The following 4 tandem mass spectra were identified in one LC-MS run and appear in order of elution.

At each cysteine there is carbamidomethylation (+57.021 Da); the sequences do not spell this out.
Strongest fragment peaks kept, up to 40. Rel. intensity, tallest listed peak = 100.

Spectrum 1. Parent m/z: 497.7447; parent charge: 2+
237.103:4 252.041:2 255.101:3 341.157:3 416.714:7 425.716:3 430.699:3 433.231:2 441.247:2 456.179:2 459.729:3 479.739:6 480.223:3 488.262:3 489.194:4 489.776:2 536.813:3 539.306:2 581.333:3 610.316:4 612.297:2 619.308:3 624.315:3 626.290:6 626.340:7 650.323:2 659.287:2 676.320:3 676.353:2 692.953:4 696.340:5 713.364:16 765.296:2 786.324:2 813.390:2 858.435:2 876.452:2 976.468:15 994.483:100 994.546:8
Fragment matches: 539.306 y5; 626.340 y6; 713.364 y7; 425.716 y8++; 456.179 b5; 626.290 b7; 696.340 y7-NH3; 416.714 y8-H2O++; 994.483 prec
Leading candidate: SGHSSGLGHR
Conf.: secure
Runners-up: none in contention
Modified residues: none
Theoretical neutral mass: 993.4740 Da
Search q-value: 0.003

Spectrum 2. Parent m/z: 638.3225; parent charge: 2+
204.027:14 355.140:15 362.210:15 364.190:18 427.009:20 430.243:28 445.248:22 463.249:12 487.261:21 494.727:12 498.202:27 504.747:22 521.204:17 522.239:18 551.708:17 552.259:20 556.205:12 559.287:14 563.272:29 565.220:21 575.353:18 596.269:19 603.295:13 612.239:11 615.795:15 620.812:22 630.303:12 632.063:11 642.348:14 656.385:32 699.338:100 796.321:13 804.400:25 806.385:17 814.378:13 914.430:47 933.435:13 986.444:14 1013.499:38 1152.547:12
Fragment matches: 430.243 y4; 487.261 y5; 699.338 y7; 914.430 y9; 1013.499 y10; 362.210 b3; 463.249 b4; 933.435 b9; 445.248 b4-H2O; 559.287 b5-H2O
Leading candidate: VYVTNPDGSPAR
Conf.: secure
Runners-up: none in contention
Modified residues: none
Theoretical neutral mass: 1274.6255 Da
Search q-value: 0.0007

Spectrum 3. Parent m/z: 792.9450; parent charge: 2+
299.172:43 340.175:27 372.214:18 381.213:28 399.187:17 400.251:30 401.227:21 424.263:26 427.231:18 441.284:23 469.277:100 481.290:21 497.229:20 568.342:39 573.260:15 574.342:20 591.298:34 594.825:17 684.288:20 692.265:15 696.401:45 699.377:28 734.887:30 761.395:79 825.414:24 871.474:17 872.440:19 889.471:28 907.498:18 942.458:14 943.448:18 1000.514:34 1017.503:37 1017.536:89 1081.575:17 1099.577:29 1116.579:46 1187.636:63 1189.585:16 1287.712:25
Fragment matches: 381.213 y7++; 889.471 y8; 1017.536 y9; 1116.579 y10; 1187.636 y11; 299.172 b3; 469.277 b5; 568.342 b6; 696.401 b7; 871.474 y8-H2O; 872.440 y8-NH3; 1000.514 y9-NH3; 1099.577 y10-NH3; 699.377 y13-NH3++; 734.887 y14-NH3++; 441.284 a5; 427.231 int AVQQ
Leading candidate: VAQVAVQQSTQQAVK
Conf.: probable
Runners-up: none in contention
Modified residues: none
Theoretical neutral mass: 1583.8631 Da
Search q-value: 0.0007

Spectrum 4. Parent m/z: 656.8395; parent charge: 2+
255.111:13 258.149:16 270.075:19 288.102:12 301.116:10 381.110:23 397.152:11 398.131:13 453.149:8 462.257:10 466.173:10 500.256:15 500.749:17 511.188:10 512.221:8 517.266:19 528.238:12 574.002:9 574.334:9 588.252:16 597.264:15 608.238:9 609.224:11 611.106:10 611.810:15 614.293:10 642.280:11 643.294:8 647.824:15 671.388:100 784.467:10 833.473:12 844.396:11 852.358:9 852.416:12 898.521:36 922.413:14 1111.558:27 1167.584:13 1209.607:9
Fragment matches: 574.334 y4; 671.388 y5; 784.467 y6; 898.521 y7; 642.280 b6; 852.416 b8; 258.149 y2-NH3; 270.075 b3-NH3; 397.152 b4-H2O; 398.131 b4-NH3; 511.188 b5-H2O; 647.824 prec-H2O++
Leading candidate: NN(deam)GQNLPLWQK
Conf.: probable
Runners-up: N(deam)NGQNLPLWQK [outside chance]
The fragments leave the site open.
Modified residues: deamidation on N2
Theoretical neutral mass: 1311.6571 Da

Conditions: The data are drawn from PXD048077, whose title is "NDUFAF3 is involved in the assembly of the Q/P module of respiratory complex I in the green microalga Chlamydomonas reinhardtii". The biological material was derived from Chlamydomonas reinhardtii. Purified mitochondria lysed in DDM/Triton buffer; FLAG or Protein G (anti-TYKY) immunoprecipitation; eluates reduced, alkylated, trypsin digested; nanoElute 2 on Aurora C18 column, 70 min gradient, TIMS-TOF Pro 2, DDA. Sample details: material: purified mitochondria; extract: immunoprecipitation eluate. Enzyme: trypsin. Analysis was carried out on Q Exactive.